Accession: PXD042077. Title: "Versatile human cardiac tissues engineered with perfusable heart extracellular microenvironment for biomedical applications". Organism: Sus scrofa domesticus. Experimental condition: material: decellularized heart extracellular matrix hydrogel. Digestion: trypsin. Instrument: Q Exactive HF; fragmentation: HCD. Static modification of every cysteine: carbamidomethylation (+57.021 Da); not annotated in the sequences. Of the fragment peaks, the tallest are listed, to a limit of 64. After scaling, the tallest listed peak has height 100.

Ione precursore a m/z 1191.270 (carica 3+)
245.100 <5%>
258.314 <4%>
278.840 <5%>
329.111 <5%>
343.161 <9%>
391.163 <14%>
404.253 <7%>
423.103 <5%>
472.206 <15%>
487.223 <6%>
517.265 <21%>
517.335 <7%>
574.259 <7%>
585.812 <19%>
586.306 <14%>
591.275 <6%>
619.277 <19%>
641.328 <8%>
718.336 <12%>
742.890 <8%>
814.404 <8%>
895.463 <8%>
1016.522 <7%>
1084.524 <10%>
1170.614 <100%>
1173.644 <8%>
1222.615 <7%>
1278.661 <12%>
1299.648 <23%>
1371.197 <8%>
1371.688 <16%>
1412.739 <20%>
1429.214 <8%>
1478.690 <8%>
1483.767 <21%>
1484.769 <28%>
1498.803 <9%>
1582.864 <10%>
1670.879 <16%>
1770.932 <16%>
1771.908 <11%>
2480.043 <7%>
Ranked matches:
#1 DLNEFVLWLEEADNITSVALEPGNEQQLKEK (probable, 90%)
PTMs: none
Formula: C158H247N39O55
Monoisotopic mass: 3570.7730 Da
Matched intensity: 67%
Neutral mass: 3570.788 Da
Stretches of unproven order: D1-N3, W8-I15, T16-S17, P22-G23, N24-Q27, K29-K31
Annotated peaks:
* 343.161 = b3
* 391.163 = int(NEF)
* 404.253 = y3
* 472.206 = b4
* 517.335 = y4
* 585.812 = y10^2+
* 591.275 = a5
* 619.277 = b5
* 641.328 = y11-18^2+
* 718.336 = b6
* 814.404 = b7-17
* 1016.522 = y8
* 1170.614 = y10
* 1299.648 = y11
* 1371.197 = y24^2+
* 1371.688 = y24^2+ iso1
* 1412.739 = y12
* 1483.767 = y13
* 1484.769 = y13 iso1
* 1582.864 = y14
* 1770.932 = y16